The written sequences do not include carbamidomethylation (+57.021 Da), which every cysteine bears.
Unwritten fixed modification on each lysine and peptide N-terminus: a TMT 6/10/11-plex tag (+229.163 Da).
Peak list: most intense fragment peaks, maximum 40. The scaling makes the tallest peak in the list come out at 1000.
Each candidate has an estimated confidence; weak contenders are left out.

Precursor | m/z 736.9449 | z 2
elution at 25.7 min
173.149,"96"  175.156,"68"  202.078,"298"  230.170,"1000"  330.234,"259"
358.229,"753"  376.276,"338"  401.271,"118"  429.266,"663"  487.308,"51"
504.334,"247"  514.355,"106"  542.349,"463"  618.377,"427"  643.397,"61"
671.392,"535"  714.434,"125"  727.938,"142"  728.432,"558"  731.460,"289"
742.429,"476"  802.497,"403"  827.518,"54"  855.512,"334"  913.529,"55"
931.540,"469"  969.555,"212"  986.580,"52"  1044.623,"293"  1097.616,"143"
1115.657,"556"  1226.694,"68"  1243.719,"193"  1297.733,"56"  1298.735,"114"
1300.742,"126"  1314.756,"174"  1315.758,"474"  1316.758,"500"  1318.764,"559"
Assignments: 376.276 y1; 504.334 y2; 618.377 y3; 731.460 y4; 802.497 y5; 931.540 y6; 1044.623 y7; 1115.657 y8; 358.229 b1; 429.266 b2; 542.349 b3; 671.392 b4; 742.429 b5; 855.512 b6; 969.555 b7; 1097.616 b8; 487.308 y2-17; 714.434 y4-17; 913.529 y6-18; 330.234 a1; 401.271 a2; 514.355 a3; 643.397 a4; 827.518 a6; 727.938 precursor-18^2; 728.432 precursor-17^2; 230.170 intact tag
Hits:
- QAIEALNQK: 99%
Modifications: only the fixed ones; Chemical formula: C59[13C]8H115N15[15N]2O19; Share of listed intensity explained: 77%; Cleavages seen: 8 of 8; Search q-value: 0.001; Precursor neutral mass: 1471.875 Da; Order not fixed by the main ion series: none

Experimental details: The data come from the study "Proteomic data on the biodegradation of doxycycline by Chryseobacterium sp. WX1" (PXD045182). The sample was obtained from Chryseobacterium sp. P567. Recorded for this sample: strain: WX1; material: cells; time: 24 h; medium: doxycycline degradation medium. Protein digestion was performed with trypsin. Fragmentation was carried out by HCD, with Orbitrap Exploris 480 as the instrument.